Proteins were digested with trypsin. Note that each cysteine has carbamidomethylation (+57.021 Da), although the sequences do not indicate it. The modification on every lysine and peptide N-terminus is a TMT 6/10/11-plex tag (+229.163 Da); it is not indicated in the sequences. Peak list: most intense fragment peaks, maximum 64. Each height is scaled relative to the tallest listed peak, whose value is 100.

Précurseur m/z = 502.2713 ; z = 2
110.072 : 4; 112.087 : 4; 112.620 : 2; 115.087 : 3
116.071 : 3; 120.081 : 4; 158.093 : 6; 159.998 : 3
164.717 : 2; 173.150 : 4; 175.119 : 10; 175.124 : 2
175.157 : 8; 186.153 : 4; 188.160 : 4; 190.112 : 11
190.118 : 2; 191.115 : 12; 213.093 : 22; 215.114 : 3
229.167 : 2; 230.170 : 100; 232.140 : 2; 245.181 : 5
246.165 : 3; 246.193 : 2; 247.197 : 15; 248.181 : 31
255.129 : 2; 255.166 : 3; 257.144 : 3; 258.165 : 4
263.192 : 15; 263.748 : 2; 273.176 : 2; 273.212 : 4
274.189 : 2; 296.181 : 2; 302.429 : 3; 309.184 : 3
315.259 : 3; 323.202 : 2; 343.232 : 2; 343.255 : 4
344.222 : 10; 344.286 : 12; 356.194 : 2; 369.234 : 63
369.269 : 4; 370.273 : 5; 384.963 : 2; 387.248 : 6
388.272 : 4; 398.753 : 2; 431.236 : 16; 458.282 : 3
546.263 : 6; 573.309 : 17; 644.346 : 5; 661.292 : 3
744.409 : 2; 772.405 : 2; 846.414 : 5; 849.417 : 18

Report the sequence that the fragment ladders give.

The uncharged mass of the precursor at m/z 502.2713 (2+) is 1002.528 Da.

Start at 19.018 (water plus a proton) and follow the y series from the C-terminus:
y1 175.119: +156.101 = R
y2 232.140: +57.021 = G
y4 431.236: +199.096 = tentatively A + Q, order unknown
y5 546.263: +115.027 = D
y6 661.292: +115.029 = D
Step from the last y ion to MH+: 342.24 = L/I with the terminal +229.16

Reading the b ions from the N-terminus, with a proton (1.007) as the start:
b1 343.255: +342.248 = L/I with the terminal +229.16
b2 458.282: +115.027 = D
b3 573.309: +115.027 = D
b4 644.346: +71.037 = A
b5 772.405: +128.059 = Q
From the end of the b ladder to the whole peptide (MH+, less water): 213.12 = tentatively G + R, or N + V, order unknown

The spectrum is assigned to LDDAQGR, calculated mass 1002.530 Da. Caveat: nothing in these steps tells L from I.

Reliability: 99%
Matched peaks: 112.09: imm R-NH3, 158.09: y1-NH3, 175.12: y1, 215.11: y2-NH3, 230.17: cleaved tag, 232.14: y2, 315.26: a1, 343.26: b1, 431.24: y4, 458.28: b2, 546.26: y5, 573.31: b3, 644.35: b4, 661.29: y6, 744.41: a5, 772.41: b5